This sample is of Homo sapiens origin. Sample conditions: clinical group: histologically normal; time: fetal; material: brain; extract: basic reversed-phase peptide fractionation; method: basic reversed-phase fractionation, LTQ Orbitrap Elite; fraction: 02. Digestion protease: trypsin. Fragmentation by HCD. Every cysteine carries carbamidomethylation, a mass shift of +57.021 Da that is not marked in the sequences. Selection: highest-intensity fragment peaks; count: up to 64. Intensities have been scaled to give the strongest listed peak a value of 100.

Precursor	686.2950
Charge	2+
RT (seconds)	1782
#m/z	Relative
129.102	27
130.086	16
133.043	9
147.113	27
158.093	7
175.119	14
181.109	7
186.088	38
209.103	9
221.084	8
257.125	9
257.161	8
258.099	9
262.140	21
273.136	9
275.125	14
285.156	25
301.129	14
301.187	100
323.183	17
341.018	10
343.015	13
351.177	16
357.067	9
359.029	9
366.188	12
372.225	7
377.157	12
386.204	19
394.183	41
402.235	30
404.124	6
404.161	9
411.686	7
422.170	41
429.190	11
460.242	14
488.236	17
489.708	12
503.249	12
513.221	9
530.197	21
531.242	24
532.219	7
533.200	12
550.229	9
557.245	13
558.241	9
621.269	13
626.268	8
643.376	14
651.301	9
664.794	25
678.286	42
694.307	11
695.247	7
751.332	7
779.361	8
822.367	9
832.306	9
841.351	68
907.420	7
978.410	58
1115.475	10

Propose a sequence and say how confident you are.
(carb)-AAAHHYGAQCDK
Est. probability: 0.99

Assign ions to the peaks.
y1-H2O = 129.102 | y1-NH3 = 130.086 | imm(C(cam)) = 133.043 | y1 = 147.113 | a2 = 158.093 | int(AH-CO) = 181.109 | b2 = 186.088 | int(AH) = 209.103 | b3 = 257.125 | y2 = 262.140 | int(HY-CO) = 273.136 | int(HH) = 275.125 | int(HY) = 301.129 | a4 = 366.188 | b4 = 394.183 | int(QCD) = 404.124 | y3-H2O = 404.161 | b8++ = 411.686 | y3 = 422.170 | int(HYGA) = 429.190 | y8++ = 489.708 | a5 = 503.249 | b5 = 531.242 | y4-H2O = 532.219 | y4-NH3 = 533.200 | y4 = 550.229 | y9++ = 558.241 | y5 = 621.269 | y6 = 678.286 | b6 = 694.307 | b7 = 751.332 | b8 = 822.367 | y7 = 841.351 | y8 = 978.410 | y9 = 1115.475

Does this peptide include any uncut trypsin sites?
Zero.

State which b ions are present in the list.
b2, b3, b4, b5, b6, b7 and b8.